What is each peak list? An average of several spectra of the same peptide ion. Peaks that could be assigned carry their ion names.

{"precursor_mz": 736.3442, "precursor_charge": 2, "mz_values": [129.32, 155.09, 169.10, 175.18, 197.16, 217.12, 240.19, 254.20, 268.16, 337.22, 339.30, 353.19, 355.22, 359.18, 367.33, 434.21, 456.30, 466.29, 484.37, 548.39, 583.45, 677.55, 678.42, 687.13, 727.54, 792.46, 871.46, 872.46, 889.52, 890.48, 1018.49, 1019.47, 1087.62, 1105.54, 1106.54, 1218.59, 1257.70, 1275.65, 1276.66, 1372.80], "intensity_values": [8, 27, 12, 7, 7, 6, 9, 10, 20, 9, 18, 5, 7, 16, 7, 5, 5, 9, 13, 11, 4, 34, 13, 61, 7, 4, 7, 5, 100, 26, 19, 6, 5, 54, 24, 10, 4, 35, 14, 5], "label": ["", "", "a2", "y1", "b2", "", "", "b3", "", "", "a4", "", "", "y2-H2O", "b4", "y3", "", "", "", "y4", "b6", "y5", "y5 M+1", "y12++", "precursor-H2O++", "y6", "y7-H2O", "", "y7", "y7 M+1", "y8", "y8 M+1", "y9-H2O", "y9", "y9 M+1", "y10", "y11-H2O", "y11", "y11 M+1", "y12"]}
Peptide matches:
1. VPGLSEPDENGW(+15.99)R (confidence 0.99)
Matched intensity: 81%

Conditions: Biological source: Zea mays. Fragmentation technique: HCD. Fragment m/z values are accurate only to about 0.5.